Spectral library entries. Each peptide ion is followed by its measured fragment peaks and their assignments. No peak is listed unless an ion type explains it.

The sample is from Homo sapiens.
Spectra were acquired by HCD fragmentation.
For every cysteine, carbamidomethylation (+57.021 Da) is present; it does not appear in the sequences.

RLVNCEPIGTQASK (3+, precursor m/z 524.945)
• (101.072,18) immonium Q
• (102.056,63) immonium E
• (129.103,57) y1-H2O
• (130.087,23) y1-NH3
• (133.044,34) immonium C(cam)
• (147.113,42) y1
• (234.145,15) y2
• (242.156,11) b4^2
• (270.193,18) b2
• (287.137,10) GTQ internal
• (322.172,11) b5^2
• (341.267,10) a3
• (369.262,39) b3
• (401.228,33) y8^2
• (483.306,62) b4
• (591.312,75) y6
• (643.338,36) b5
• (704.399,22) y7
• (772.379,59) b6
• (801.448,100) y8
Confidence: 0.99

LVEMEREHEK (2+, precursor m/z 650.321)
• (102.056,9) immonium E
• (110.072,20) immonium H
• (129.103,30) y1-H2O
• (130.087,16) y1-NH3
• (147.113,23) y1
• (185.165,100) a2
• (213.160,44) b2
• (229.120,4) VE internal
• (249.099,4) EH-H2O internal
• (258.145,26) y2-H2O
• (267.110,13) EH internal
• (276.156,25) y2
• (342.204,13) b3
• (413.216,12) y3
• (479.725,11) y7^2
• (512.748,12) b8^2
• (535.242,7) y8-H2O^2
• (544.248,22) y8^2
• (577.273,23) b9^2
• (593.781,28) y9^2
• (641.318,31) p-H2O^2
• (698.357,9) y5
• (758.384,3) b6
• (827.399,8) y6
• (859.433,4) a7
• (887.431,13) b7
• (958.439,19) y7
• (996.496,4) a8
• (1024.489,22) b8
• (1069.472,12) y8-H2O
• (1087.488,66) y8
• (1153.529,13) b9
• (1186.558,12) y9
Confidence: 0.99

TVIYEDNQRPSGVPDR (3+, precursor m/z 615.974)
• (101.071,10) immonium Q
• (102.055,4) immonium E
• (136.076,16) immonium Y
• (173.128,100) a2
• (175.119,24) y1
• (183.113,2) b2-H2O
• (201.123,48) b2
• (249.160,8) IY-CO internal
• (277.154,3) IY internal
• (314.207,5) b3
• (364.188,2) y7^2
• (370.172,4) y3-NH3
• (387.198,4) y3
• (563.292,18) y10^2
• (620.805,14) y11^2
• (676.320,3) y12-H2O^2
• (685.326,32) y12^2
• (727.376,7) y7
• (758.345,4) y13-NH3^2
• (766.858,77) y13^2
• (814.395,2) y14-H2O^2
• (814.888,4) y14-NH3^2
• (815.390,5) y14-NH3^2 iso1
• (823.400,91) y14^2
Confidence: 0.99